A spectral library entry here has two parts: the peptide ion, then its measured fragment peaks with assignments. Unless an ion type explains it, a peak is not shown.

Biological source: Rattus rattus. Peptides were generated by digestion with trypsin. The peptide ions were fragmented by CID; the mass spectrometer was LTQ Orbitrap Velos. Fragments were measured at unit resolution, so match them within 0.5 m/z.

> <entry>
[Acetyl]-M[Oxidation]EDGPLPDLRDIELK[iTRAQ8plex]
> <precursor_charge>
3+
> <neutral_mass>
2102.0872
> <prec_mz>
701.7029
Product m/z  relative abundance  ion
434.19  105  b_3
448.29  161  b_8-18^2+
451.33  922  y_1
452.35  160  y_1 isotope
491.20  339  b_4
539.36  76  y_6^2+
564.42  999  y_2
565.43  245  y_2 isotope
570.21  177  b_5-18
571.36  86  b_5-18 isotope
588.16  459  b_5
589.21  110  b_5 isotope
595.82  357  y_7^2+ or y_13^3+
675.46  385  y_3-18
676.55  142  y_3-18 isotope
770.69  279  b_13^2+
806.89  517  y_11^2+
835.84  219  y_12^2+
893.29  191  y_13^2+
957.52  170  y_14^2+
How sure: 99%

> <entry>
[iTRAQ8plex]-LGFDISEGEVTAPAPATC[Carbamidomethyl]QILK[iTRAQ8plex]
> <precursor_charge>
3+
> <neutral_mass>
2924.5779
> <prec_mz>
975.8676
Product m/z  relative abundance  ion
369.26  98  b_4^2+
418.41  69  b_1
451.36  290  y_1
475.30  76  b_2
564.44  151  y_2
737.49  92  b_4 or y_11^2+
850.68  346  b_5
851.66  101  b_5 isotope
937.63  85  b_6
1066.69  322  y_6
1067.61  94  y_6 isotope
1123.61  194  b_8
1234.73  844  y_8
1235.69  272  y_8 isotope
1238.14  199  b_21^2+
1252.65  277  b_9
1253.74  195  b_9 isotope
1305.74  77  y_9
1402.95  999  y_10
1403.95  552  y_10 isotope
1452.94  102  b_11
1473.97  76  y_11
1505.79  134  b_12-18
1523.88  302  b_12
1524.98  155  b_12 isotope
1692.00  104  b_14
1692.96  105  b_14 isotope
How sure: 99%

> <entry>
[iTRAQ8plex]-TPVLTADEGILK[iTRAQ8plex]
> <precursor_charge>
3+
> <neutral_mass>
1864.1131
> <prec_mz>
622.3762
Product m/z  relative abundance  ion
406.33  218  b_1
435.40  56  b_6-18^2+
451.39  850  y_1
452.37  102  y_1 isotope
502.04  28  b_7^2+
564.41  999  y_2
565.43  136  y_2 isotope
574.47  21  a_3
575.93  25  y_8^2+
585.89  144  b_9-18^2+
594.71  213  b_9^2+
651.55  616  b_10^2+
677.53  77  y_3
708.12  225  b_11^2+
715.54  137  b_4
734.57  185  y_4
735.52  47  y_4 isotope
816.67  74  b_5
863.67  29  y_5
887.64  101  b_6
888.57  32  b_6 isotope
978.64  31  y_6
1002.66  30  b_7
1188.66  233  b_9
1189.72  83  b_9 isotope
How sure: 99%

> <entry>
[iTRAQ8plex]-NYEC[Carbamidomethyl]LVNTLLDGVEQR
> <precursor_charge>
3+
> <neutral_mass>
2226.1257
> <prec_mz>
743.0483
Product m/z  relative abundance  ion
303.28  131  y_2
419.29  42  b_1
432.31  357  y_3
433.32  62  y_3 isotope
531.32  90  y_4
582.39  44  b_2
588.35  512  y_5
589.34  129  y_5 isotope
641.06  937  b_8-18^2+
650.05  796  b_8^2+
685.42  62  y_6-18
697.63  999  b_9-18^2+
703.43  660  y_6
704.40  182  y_6 isotope
706.67  246  b_9^2+
711.43  74  b_3
763.17  261  b_10^2+
798.49  76  y_7-18
811.75  122  b_11-18^2+
816.50  751  y_7
817.48  283  y_7 isotope
820.71  67  b_11^2+
849.24  275  b_12^2+
871.48  81  b_4
898.75  391  b_13^2+
929.58  125  y_8
930.56  58  y_8 isotope
963.28  80  b_14^2+
984.55  197  b_5
985.54  93  b_5 isotope
1030.64  41  y_9
1083.58  284  b_6
1084.55  144  b_6 isotope
1126.60  77  y_10-18
1144.64  63  y_10
1145.65  35  y_10 isotope
1197.54  84  b_7
1198.58  38  b_7 isotope
1298.64  33  b_8
How sure: 99%